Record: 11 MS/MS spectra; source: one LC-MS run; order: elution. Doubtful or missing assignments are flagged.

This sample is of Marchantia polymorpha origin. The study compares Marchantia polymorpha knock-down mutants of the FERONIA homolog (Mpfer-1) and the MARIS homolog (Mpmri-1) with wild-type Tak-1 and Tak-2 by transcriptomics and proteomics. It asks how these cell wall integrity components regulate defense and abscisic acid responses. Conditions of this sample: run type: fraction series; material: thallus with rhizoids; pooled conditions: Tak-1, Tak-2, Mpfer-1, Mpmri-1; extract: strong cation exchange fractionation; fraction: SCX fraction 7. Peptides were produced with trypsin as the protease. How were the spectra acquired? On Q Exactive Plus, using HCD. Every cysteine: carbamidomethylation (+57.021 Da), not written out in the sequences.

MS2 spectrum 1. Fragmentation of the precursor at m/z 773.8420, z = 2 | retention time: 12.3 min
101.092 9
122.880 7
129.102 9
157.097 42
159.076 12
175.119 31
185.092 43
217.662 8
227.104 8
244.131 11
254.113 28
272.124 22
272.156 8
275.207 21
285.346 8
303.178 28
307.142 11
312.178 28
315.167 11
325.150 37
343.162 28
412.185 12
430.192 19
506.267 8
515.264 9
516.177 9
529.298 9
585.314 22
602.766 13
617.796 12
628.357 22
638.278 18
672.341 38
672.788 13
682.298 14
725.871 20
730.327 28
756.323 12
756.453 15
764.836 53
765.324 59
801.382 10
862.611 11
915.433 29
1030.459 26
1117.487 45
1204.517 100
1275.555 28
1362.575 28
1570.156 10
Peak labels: 157.097 = a2+ | 159.076 = int(SA) | 175.119 = y1+ | 185.092 = b2+ | 244.131 = a3+ | 254.113 = b3-H2O+ | 272.124 = b3+ | 312.178 = y2+ | 315.167 = a4+ | 325.150 = b4-H2O+ | 343.162 = b4+ | 412.185 = b5-H2O+ | 430.192 = b5+ | 585.314 = y5+ | 602.766 = y11++ | 638.278 = y12++ | 672.341 = y6+ | 672.788 = y13-H2O++ | 730.327 = y14++ | 764.836 = p-H2O++ | 765.324 = p-NH3++ | 801.382 = y7+ | 915.433 = y8+ | 1030.459 = y9+ | 1117.487 = y10+ | 1204.517 = y11+ | 1275.555 = y12+ | 1362.575 = y13+
Best match: SPSASSDNESSSVHR
Match probability: 0.99
Calculated monoisotopic mass: 1545.6655 Da | Share of listed intensity explained: 76% | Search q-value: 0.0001

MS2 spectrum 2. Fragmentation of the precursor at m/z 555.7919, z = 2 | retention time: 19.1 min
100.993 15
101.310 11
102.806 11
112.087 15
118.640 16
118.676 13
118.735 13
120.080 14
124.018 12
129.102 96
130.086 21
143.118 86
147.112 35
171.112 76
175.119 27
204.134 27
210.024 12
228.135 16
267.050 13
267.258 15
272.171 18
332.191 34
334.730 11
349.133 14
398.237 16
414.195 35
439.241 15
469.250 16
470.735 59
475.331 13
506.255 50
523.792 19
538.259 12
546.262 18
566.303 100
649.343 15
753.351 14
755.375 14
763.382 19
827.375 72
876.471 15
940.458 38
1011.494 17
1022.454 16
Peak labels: 129.102 = y1-H2O+ | 130.086 = y1-NH3+ | 143.118 = a2+ | 147.112 = y1+ | 171.112 = b2+ | 204.134 = y2+ | 228.135 = int(LN) | 332.191 = y4+ | 398.237 = b4+ | 414.195 = y8++ | 469.250 = y5+ | 470.735 = y9++ | 506.255 = y10++ | 523.792 = p-CH4SO++ | 566.303 = y6+ | 649.343 = y7-CH4SO+ | 763.382 = y8-CH4SO+ | 827.375 = y8+ | 876.471 = y9-CH4SO+ | 940.458 = y9+ | 1011.494 = y10+
Best match: VALNM(+15.99)PHGAGK
Match probability: 0.99
Calculated monoisotopic mass: 1109.5652 Da | Share of listed intensity explained: 72% | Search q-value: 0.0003

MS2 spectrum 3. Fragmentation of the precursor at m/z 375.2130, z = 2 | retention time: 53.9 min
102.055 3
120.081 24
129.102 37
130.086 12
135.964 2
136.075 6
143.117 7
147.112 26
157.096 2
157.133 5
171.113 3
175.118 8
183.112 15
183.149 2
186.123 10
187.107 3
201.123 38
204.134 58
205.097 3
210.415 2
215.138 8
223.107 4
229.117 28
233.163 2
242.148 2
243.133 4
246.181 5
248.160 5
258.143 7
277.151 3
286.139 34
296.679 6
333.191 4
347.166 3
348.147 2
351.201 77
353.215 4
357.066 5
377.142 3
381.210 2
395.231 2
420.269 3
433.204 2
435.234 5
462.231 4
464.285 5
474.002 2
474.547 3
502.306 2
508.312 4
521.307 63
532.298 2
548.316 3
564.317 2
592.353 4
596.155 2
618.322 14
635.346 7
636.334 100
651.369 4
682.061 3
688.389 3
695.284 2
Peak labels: 120.081 = imm. F | 129.102 = y1-H2O+ | 130.086 = y1-NH3+ | 143.117 = int(GI-CO) | 147.112 = y1+ | 171.113 = int(GI) | 186.123 = y2-H2O+ | 187.107 = y2-NH3+ | 201.123 = a2+ | 204.134 = y2+ | 205.097 = int(FG) | 229.117 = b2+ | 258.143 = a3+ | 286.139 = b3+ | 333.191 = y3-H2O+ | 351.201 = y3+ | 381.210 = b4-H2O+ | 433.204 = int(DGIF) | 464.285 = y4+ | 521.307 = y5+ | 618.322 = y6-H2O+ | 636.334 = y6+
Best match: IDGIFGK
Match probability: 0.99
Calculated monoisotopic mass: 748.4119 Da | Share of listed intensity explained: 77% | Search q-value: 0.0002

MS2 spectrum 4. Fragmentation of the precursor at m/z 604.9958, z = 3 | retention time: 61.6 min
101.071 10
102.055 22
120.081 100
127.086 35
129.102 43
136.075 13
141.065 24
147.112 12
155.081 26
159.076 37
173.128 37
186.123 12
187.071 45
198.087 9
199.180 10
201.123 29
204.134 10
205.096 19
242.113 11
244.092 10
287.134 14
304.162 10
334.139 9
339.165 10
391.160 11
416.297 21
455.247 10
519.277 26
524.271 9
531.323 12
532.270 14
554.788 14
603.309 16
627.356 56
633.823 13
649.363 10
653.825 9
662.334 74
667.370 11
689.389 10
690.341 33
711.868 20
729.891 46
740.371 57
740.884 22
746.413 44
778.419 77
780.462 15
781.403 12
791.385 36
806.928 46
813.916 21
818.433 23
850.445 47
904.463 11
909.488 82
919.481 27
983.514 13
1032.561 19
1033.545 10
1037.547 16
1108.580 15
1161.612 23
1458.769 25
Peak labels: none
Best match: not identified
Seems to contain ions of: GEFGVGSAAQYGSADLRK [z=3] - 147.112 = y1+ | 187.071 = b2+ | 334.139 = b3+ | 391.160 = b4+ | 416.297 = y3+ | 531.323 = y4+ | 689.389 = y6+ | 746.413 = y7+ | 1108.580 = y10+

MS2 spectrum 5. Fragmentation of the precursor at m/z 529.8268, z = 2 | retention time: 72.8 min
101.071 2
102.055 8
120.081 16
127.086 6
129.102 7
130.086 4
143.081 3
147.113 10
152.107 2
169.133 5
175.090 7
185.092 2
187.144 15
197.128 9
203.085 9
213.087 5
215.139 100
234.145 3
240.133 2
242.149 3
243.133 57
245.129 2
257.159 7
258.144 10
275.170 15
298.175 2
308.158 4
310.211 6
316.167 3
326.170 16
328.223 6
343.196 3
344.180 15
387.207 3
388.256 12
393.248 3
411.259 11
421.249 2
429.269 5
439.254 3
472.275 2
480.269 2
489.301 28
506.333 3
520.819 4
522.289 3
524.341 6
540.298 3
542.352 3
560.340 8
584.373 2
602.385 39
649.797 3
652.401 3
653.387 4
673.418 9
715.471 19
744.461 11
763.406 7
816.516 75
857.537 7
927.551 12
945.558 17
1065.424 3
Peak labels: 101.071 = imm. Q | 102.055 = imm. E | 129.102 = y1-H2O+ | 130.086 = y1-NH3+ | 147.113 = y1+ | 215.139 = a2+ | 242.149 = int(LQ) | 243.133 = b2+ | 257.159 = y2-H2O+ | 258.144 = y2-NH3+ | 275.170 = y2+ | 310.211 = int(TLL-H2O) | 326.170 = b3-H2O+ | 328.223 = int(TLL) | 343.196 = int(TLQ) | 344.180 = b3+ | 388.256 = y3+ | 429.269 = int(TLLT) | 439.254 = b4-H2O+ | 472.275 = y4-NH3+ | 489.301 = y4+ | 520.819 = p-H2O++ | 584.373 = y5-H2O+ | 602.385 = y5+ | 653.387 = b6-H2O+ | 715.471 = y6+ | 816.516 = y7+ | 927.551 = y8-H2O+ | 945.558 = y8+
Best match: LETLLTLQK
Match probability: 0.99
Calculated monoisotopic mass: 1057.6383 Da | Share of listed intensity explained: 73% | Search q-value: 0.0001

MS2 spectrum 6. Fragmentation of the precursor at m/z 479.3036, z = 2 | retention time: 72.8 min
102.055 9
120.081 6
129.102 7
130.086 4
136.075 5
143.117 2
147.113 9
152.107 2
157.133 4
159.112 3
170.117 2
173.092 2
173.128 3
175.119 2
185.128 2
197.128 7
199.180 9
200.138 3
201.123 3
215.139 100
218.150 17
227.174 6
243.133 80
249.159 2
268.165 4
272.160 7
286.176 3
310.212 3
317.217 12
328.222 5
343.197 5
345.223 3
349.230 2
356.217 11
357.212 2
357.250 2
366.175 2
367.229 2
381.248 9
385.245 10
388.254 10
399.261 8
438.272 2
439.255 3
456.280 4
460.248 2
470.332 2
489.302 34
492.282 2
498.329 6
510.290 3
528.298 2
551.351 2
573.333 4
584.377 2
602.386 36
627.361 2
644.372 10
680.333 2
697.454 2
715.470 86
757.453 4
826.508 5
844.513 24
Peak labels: 102.055 = imm. E | 129.102 = y1-H2O+ | 130.086 = y1-NH3+ | 147.113 = y1+ | 173.092 = int(TA) | 199.180 = int(LL-CO) | 200.138 = y2-H2O+ | 201.123 = y2-NH3+ | 215.139 = a2+ | 218.150 = y2+ | 227.174 = int(LL) | 243.133 = b2+ | 268.165 = int(LTA-H2O) | 272.160 = int(TAV) | 286.176 = int(LTA) | 317.217 = y3+ | 328.222 = a3+ | 343.197 = int(TAVA) | 349.230 = y7-H2O++ | 356.217 = b3+ | 385.245 = int(LTAV) | 388.254 = y4+ | 399.261 = int(LLTA) | 489.302 = y5+ | 584.377 = y6-H2O+ | 602.386 = y6+ | 697.454 = y7-H2O+ | 715.470 = y7+ | 826.508 = y8-H2O+ | 844.513 = y8+
Best match: LELLTAVAK
Match probability: 0.99
Calculated monoisotopic mass: 956.5906 Da | Share of listed intensity explained: 82% | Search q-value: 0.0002

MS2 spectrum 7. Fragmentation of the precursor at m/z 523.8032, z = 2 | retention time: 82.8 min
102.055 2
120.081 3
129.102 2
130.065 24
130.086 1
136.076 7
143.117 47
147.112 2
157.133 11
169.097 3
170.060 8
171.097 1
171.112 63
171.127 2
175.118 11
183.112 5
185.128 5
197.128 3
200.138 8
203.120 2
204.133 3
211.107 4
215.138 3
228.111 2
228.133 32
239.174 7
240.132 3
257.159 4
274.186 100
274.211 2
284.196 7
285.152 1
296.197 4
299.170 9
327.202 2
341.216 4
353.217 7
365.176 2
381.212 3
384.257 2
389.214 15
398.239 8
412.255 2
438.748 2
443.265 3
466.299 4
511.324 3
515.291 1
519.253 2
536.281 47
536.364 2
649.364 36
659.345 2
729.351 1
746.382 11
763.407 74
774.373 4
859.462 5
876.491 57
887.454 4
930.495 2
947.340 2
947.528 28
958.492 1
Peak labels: 120.081 = imm. F | 143.117 = a2+ | 157.133 = int(AL-CO) | 171.112 = b2+ | 175.118 = y1+ | 185.128 = int(AL) | 200.138 = int(LN-CO) | 228.133 = int(LN) | 257.159 = y2-NH3+ | 274.186 = y2+ | 284.196 = b3+ | 299.170 = int(ALN) | 341.216 = int(LNI) | 381.212 = b4-NH3+ | 389.214 = y3+ | 398.239 = b4+ | 412.255 = int(ALNI) | 438.748 = y7++ | 511.324 = b5+ | 515.291 = p-NH3++ | 519.253 = y4-NH3+ | 536.281 = y4+ | 649.364 = y5+ | 746.382 = y6-NH3+ | 763.407 = y6+ | 859.462 = y7-NH3+ | 876.491 = y7+ | 930.495 = y8-NH3+ | 947.528 = y8+
Best match: VALNIFDVR
Match probability: 0.99
Calculated monoisotopic mass: 1045.5920 Da | Share of listed intensity explained: 83% | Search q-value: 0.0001

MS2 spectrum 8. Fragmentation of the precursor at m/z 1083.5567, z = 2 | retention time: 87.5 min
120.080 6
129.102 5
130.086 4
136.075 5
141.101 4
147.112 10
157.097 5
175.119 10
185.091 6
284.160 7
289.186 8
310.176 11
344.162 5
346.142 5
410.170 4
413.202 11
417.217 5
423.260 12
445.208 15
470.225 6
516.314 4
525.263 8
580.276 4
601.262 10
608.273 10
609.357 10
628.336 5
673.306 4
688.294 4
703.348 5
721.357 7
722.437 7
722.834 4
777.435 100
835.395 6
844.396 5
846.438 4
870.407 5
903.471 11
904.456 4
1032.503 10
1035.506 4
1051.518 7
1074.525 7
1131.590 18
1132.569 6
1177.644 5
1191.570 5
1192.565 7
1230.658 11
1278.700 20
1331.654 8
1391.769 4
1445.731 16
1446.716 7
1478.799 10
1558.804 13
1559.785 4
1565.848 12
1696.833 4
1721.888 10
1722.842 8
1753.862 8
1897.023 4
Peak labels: 129.102 = y1-H2O+ | 130.086 = y1-NH3+ | 136.075 = imm. Y | 147.112 = y1+ | 289.186 = y3+ | 344.162 = int(PM(+15.99)V) | 346.142 = b3+ | 410.170 = int(M(+15.99)VY) | 417.217 = a4+ | 445.208 = b4+ | 516.314 = y5+ | 580.276 = a5+ | 608.273 = b5+ | 703.348 = b6-H2O+ | 721.357 = b6+ | 835.395 = b7+ | 846.438 = y8+ | 903.471 = y9+ | 1032.503 = y10+ | 1035.506 = b9+ | 1074.525 = p-H2O++ | 1131.590 = y11+ | 1230.658 = y12+ | 1445.731 = y14+ | 1558.804 = y15+ | 1721.888 = y16+
Best match: TPM(+15.99)VYLNTVVEGCVANIAAK
Match probability: 0.90
Calculated monoisotopic mass: 2165.0861 Da | Share of listed intensity explained: 36% | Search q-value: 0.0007
Likely co-fragmented peptide: SPVEGMSSITNNQVLSVIYK [z=2] - 185.091 = b2+ | 284.160 = b3+ | 310.176 = y2+ | 413.202 = b4+ | 423.260 = y3+ | 470.225 = b5+ | 601.262 = b6+ | 609.357 = y5+ | 688.294 = b7+ | 722.437 = y6+ | 1278.700 = y11+ | 1565.848 = y14+

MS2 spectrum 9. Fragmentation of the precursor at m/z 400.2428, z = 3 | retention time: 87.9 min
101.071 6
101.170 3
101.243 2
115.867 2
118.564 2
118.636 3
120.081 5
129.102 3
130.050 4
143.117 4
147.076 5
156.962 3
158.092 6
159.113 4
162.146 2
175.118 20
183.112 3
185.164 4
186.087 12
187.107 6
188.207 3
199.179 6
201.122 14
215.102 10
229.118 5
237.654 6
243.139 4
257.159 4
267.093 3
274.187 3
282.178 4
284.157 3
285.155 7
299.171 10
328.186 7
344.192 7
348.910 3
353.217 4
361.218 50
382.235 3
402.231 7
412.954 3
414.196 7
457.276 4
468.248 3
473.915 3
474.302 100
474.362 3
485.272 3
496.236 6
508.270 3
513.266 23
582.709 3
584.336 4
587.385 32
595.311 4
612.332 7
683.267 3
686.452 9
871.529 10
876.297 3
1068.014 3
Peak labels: 101.071 = imm. Q | 158.092 = y1-NH3+ | 175.118 = y1+ | 183.112 = int(LS-H2O) | 186.087 = int(GQ) | 187.107 = a2+ | 201.122 = int(LS) | 215.102 = b2+ | 229.118 = int(DI) | 237.654 = y4++ | 257.159 = y2-NH3+ | 274.187 = y2+ | 285.155 = int(GQV) | 299.171 = int(IGQ) | 328.186 = b3+ | 344.192 = y3-NH3+ | 361.218 = y3+ | 414.196 = int(DIGQ) | 457.276 = y4-NH3+ | 474.302 = y4+ | 485.272 = a5+ | 496.236 = b5-NH3+ | 513.266 = b5+ | 584.336 = a6+ | 587.385 = y5+ | 595.311 = b6-NH3+ | 612.332 = b6+ | 686.452 = y6+ | 871.529 = y8+
Best match: VDIGQVLLSVR
Match probability: 0.99
Calculated monoisotopic mass: 1197.7081 Da | Share of listed intensity explained: 77% | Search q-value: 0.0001

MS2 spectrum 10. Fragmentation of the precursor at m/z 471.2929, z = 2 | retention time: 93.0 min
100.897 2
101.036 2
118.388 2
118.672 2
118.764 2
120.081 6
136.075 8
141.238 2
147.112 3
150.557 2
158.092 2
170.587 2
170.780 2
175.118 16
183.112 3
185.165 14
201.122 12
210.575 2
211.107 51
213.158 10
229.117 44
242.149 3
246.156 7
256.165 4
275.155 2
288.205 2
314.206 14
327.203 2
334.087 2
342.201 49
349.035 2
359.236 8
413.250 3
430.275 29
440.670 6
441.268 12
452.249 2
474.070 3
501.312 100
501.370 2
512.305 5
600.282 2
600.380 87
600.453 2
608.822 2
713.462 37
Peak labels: 158.092 = y1-NH3+ | 175.118 = y1+ | 185.165 = int(VL-CO) | 201.122 = a2+ | 211.107 = b2-H2O+ | 213.158 = int(VL) | 229.117 = b2+ | 242.149 = int(VAA) | 246.156 = y2+ | 256.165 = int(AAL) | 314.206 = a3+ | 327.203 = int(AALA) | 342.201 = b3+ | 359.236 = y3+ | 413.250 = y4-NH3+ | 430.275 = y4+ | 441.268 = b4+ | 501.312 = y5+ | 512.305 = b5+ | 600.380 = y6+ | 713.462 = y7+
Best match: (+42.01)-SVLVAALAR
Match probability: 0.99
Calculated monoisotopic mass: 940.5706 Da | Share of listed intensity explained: 88% | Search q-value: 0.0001

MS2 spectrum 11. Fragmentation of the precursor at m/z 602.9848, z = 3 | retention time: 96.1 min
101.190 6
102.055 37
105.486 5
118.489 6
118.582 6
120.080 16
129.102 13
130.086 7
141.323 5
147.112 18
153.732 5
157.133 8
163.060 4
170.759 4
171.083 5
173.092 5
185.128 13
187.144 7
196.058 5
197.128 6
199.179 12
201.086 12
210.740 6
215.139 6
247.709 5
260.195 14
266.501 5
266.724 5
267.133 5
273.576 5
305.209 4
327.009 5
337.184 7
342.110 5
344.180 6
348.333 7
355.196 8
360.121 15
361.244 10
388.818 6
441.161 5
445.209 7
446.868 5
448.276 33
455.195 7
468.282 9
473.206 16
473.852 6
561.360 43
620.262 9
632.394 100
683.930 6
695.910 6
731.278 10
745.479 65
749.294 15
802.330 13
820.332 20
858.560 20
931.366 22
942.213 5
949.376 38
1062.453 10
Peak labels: 102.055 = a1+ | 129.102 = y1-H2O+ | 130.086 = y1-NH3+ | 147.112 = y1+ | 157.133 = int(LA-CO) | 173.092 = int(EA-CO) | 185.128 = int(LA) | 187.144 = int(TL-CO) | 197.128 = int(TL-H2O) | 201.086 = int(EA) | 215.139 = int(TL) | 260.195 = y2+ | 344.180 = int(TLE) | 360.121 = b3-H2O+ | 361.244 = y3+ | 448.276 = y4+ | 473.206 = b4-H2O+ | 561.360 = y5+ | 620.262 = b5+ | 632.394 = y6+ | 731.278 = b6-H2O+ | 745.479 = y7+ | 749.294 = b6+ | 802.330 = b7-H2O+ | 820.332 = b7+ | 858.560 = y8+ | 931.366 = b8-H2O+ | 949.376 = b8+ | 1062.453 = b9+
Best match: EM(+15.99)TLEEAELLALSTLK
Match probability: 0.99
Calculated monoisotopic mass: 1805.9332 Da | Share of listed intensity explained: 74% | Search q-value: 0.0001